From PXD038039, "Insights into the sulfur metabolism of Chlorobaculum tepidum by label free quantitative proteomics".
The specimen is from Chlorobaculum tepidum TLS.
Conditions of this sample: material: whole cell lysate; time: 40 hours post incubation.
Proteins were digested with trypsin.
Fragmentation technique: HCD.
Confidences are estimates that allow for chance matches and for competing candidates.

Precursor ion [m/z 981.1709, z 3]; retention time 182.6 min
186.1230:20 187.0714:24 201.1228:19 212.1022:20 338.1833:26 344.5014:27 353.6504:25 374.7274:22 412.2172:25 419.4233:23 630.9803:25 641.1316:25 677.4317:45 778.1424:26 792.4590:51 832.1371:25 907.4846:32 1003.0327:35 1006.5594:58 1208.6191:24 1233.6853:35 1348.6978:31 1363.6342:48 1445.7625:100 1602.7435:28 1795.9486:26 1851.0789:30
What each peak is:
338.1833: y2 +YR
677.4317: y5 +LII
792.4590: y6 +D
907.4846: y7 +D
1006.5594: y8 +V
1233.6853: y11 +GGI
1348.6978: y12 +D
1445.7625: y13 +P
Peptide: IVDGQAQYTLMLYPDGGIVDDLIIYR
Estimated confidence: 0.90
Other contenders: -
Calculated mass: 2940.4943 Da | Precursor error: -1.2 ppm | Intensity explained: 43% | Bonds covered: 8 of 25 | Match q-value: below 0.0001 | Protein match: Aminomethyltransferase (gcvT, Q8KBJ9) | Residues: 76-101 | Taxon: Chlorobaculum tepidum | Precursor neutral mass: 2940.491 Da | Residues the ladder does not order: I1-Y13, G16-I18, Y25-R26